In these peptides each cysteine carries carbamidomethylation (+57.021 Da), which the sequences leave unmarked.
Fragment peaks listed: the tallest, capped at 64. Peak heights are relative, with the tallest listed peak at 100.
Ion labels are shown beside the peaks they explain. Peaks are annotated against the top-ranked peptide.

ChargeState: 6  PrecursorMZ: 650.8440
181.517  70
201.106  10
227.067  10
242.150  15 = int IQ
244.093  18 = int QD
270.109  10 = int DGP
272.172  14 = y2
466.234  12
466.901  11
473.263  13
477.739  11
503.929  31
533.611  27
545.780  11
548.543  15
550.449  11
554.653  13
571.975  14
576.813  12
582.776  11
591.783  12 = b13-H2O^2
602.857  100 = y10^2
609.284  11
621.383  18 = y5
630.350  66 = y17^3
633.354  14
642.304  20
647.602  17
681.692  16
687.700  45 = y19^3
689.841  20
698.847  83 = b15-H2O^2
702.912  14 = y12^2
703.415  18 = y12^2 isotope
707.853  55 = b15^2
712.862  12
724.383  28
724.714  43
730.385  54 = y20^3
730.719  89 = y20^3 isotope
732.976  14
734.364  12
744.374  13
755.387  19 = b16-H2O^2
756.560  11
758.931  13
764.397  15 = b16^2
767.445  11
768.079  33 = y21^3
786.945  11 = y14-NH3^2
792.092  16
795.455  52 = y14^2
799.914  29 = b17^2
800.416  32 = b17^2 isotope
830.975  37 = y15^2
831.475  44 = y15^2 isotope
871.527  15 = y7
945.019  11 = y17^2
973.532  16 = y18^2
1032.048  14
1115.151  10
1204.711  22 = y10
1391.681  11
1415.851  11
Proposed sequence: IGSAVEGHYGAASLTLAIQDGPMAGQTVPHVHIHVLPR - 90%
PTMs: none
Formula: C173H275N51O50S
Calculated monoisotopic mass: 3899.0265 Da
Precursor error: -1.6 ppm
Matched intensity: 61%
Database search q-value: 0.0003
From protein: Bis(5'-adenosyl)-triphosphatase (CHLRE_17g698266v5, A0A2K3CNQ8)
Position in protein: 69-106
Taxon: Chlamydomonas reinhardtii
Measured neutral mass: 3899.020 Da
Residues whose order the peaks leave open: I1-T15, P22-M23, G25-Q26, T27-V28, P29-V31, H32-I33, H34-L36, P37-R38

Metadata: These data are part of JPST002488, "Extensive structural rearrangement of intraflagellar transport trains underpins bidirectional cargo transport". Organism of origin: Chlamydomonas reinhardtii. Sample details: strain: CC-4422 (dhc1b-3, mt+); genotype: dhc1b-3 temperature-sensitive dynein-2 heavy chain mutant; material: cilia; treatment: 34 °C for 10 hours, in situ DSSO cross-linking; medium: Tris-acetate-phosphate (TAP); extract: DSSO cross-linked peptides, size exclusion chromatography fraction; fraction: SEC B2. For digestion, trypsin was used. MS used: Orbitrap Eclipse.